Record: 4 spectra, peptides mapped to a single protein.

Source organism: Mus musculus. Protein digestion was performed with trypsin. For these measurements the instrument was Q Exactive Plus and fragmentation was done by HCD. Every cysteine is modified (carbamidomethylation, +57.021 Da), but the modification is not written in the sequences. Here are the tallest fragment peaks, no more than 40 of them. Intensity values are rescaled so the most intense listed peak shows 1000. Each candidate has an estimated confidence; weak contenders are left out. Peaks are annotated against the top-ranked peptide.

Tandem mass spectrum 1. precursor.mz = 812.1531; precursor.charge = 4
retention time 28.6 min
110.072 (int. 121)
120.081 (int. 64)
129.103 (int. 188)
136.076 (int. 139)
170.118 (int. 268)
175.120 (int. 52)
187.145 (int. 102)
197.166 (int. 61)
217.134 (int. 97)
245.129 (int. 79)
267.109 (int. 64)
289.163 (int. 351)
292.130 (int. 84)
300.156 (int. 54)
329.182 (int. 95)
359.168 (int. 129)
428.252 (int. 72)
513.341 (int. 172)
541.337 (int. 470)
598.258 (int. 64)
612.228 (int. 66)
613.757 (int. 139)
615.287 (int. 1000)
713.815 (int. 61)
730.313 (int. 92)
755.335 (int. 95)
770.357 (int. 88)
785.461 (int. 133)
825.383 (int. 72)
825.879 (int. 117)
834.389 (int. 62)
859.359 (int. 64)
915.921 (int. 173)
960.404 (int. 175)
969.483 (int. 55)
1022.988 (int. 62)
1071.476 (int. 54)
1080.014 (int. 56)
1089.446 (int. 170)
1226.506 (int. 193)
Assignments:
175.120 → y1
289.163 → y2
615.287 → y5
730.313 → y6
859.359 → y7
960.404 → y8
1089.446 → y9
1226.506 → y10
613.757 → y10^2
713.815 → y12^2
770.357 → y13^2
834.389 → y14^2
915.921 → y15^2
1022.988 → y16^2
1080.014 → y17^2
428.252 → b4
541.337 → b5
785.461 → b7
598.258 → y5-NH3
825.383 → y14-H2O^2
825.879 → y14-NH3^2
513.341 → a5
217.134 → int. PF-CO
245.129 → int. PF
267.109 → int. HE
292.130 → int. YQ
300.156 → int. VAE
329.182 → int. NK[+86.0368]
110.072 → imm H
120.081 → imm F
136.076 → imm Y
Assignment: KVAEIPFNSTNK[+86.0368]YQLSIHETEDPNDNR
Certainty: 0.90

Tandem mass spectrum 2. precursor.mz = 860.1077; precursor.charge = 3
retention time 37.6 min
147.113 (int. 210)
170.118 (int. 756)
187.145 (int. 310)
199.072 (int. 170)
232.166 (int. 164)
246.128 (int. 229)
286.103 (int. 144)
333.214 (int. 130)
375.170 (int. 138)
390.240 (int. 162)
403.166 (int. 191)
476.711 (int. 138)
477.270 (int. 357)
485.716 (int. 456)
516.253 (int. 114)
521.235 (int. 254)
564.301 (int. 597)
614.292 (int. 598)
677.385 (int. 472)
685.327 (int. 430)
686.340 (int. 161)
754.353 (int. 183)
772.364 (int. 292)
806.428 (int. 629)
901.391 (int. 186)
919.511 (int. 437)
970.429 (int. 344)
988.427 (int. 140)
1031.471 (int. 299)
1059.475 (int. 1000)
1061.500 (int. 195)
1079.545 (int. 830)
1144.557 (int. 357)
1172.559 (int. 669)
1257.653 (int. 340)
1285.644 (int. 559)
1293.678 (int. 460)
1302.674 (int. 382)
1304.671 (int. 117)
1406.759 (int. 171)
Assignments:
147.113 → y1
333.214 → y3
390.240 → y4
477.270 → y5
564.301 → y6
677.385 → y7
806.428 → y8
919.511 → y9
1079.545 → y10
1293.678 → y11
1406.759 → y12
614.292 → b6
685.327 → b7
772.364 → b8
988.427 → b10
1059.475 → b11
1172.559 → b12
1285.644 → b13
754.353 → b8-H2O
970.429 → b10-H2O
485.716 → b10-H2O^2
521.235 → b11-H2O^2
1144.557 → a12
1257.653 → a13
375.170 → int. K[+86.0368]C
403.166 → int. CIE
516.253 → int. CIEL
Assignment: RDVAGDASESALLK[+86.0368]CIELSSGSVK
Certainty: 0.90

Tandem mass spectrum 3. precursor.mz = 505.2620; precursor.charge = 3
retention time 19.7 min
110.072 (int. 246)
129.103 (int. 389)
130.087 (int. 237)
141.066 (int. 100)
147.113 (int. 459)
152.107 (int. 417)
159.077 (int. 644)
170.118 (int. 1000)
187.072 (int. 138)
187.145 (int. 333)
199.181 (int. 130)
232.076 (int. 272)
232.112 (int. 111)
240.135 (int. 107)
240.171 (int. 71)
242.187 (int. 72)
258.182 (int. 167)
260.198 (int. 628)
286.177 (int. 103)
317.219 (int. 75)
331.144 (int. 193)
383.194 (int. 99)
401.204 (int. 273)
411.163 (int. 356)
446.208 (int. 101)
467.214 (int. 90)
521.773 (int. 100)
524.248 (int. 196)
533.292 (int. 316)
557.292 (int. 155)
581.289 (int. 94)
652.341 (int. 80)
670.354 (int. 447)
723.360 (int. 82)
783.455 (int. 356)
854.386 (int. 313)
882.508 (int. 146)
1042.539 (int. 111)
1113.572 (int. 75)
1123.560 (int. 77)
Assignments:
147.113 → y1
260.198 → y2
533.292 → y5
670.354 → y6
882.508 → y8
1042.539 → y9
521.773 → y9^2
1113.572 → y10
557.292 → y10^2
187.072 → b2
401.204 → b3
129.103 → y1-H2O
130.087 → y1-NH3
242.187 → y2-H2O
652.341 → y6-H2O
383.194 → b3-H2O
159.077 → a2
232.076 → int. AC
258.182 → int. AK[+86.0368]-CO
286.177 → int. AK[+86.0368]
331.144 → int. ACV
411.163 → int. HGTD
446.208 → int. K[+86.0368]AC
110.072 → imm H
Assignment: DAK[+86.0368]ACVIHGTDLK
Certainty: 0.90

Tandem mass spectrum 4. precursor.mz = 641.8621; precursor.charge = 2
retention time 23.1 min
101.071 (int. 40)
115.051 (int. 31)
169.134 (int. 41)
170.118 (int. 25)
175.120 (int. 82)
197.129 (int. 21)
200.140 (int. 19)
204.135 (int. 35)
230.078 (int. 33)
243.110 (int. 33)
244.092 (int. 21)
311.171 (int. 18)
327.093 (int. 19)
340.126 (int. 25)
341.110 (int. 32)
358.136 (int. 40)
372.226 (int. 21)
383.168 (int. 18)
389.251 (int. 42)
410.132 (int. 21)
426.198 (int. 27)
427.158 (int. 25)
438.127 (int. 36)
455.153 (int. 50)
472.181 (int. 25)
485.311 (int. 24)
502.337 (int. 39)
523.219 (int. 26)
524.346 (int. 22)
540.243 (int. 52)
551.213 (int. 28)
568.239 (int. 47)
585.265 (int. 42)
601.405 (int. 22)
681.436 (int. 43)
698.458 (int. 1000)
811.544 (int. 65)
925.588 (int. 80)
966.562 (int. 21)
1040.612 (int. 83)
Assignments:
175.120 → y1
389.251 → y2
502.337 → y3
601.405 → y4
698.458 → y5
811.544 → y6
925.588 → y7
1040.612 → y8
115.051 → b2
243.110 → b3
358.136 → b4
472.181 → b5
585.265 → b6
372.226 → y2-NH3
485.311 → y3-NH3
681.436 → y5-NH3
340.126 → b4-H2O
341.110 → b4-NH3
455.153 → b5-NH3
568.239 → b6-NH3
169.134 → int. PV-CO
197.129 → int. PV
230.078 → int. DN
244.092 → int. QD
524.346 → int. PVLK[+86.0368]
101.071 → imm Q
Assignment: GGQDNIPVLK[+86.0368]R
Certainty: 0.90

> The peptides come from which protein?
Sodium/potassium-transporting ATPase subunit alpha-3 (Atp1a3, Q6PIC6).

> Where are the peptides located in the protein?
GGQDNIPVLKR (425-435), RDVAGDASESALLKCIELSSGSVK (435-458), KVAEIPFNSTNKYQLSIHETEDPNDNR (466-492), DAKACVIHGTDLK (649-661).

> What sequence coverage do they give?
7% coverage, from 74 of 1013 residues.